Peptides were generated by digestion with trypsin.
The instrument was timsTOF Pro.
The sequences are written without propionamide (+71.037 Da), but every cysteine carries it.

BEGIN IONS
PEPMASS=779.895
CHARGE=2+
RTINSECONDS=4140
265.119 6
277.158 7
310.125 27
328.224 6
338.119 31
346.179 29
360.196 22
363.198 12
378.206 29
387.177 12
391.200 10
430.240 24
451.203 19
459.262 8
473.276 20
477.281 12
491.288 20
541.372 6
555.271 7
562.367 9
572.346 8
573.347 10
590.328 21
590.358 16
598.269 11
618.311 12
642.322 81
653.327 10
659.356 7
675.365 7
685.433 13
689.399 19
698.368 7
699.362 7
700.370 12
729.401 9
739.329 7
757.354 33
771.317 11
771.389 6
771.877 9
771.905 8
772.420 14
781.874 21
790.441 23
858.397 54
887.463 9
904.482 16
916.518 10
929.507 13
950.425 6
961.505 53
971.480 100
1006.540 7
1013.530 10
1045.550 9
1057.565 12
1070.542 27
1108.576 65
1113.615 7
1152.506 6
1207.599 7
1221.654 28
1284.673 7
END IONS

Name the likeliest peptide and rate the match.
1. YCLFGNTVNLTSR (prob. 99%)

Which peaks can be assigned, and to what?
a2: 310.125
b2: 338.119
y3-NH3: 346.179
y3: 363.198
b3: 451.203
y4-NH3: 459.262
y5: 590.328
b4: 598.269
y6: 689.399
y12²⁺: 698.368
precursor-NH3²⁺: 771.389
y7-H2O: 772.420
y7: 790.441
y8-NH3: 887.463
y8: 904.482
y9: 961.505
y10: 1108.576
y11: 1221.654

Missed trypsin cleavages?
Zero missed sites.

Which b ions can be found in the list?
b2, b3 and b4.

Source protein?
Guanylate cyclase soluble subunit beta-1 (GUCY1B1, Q02153), residues 540 to 552.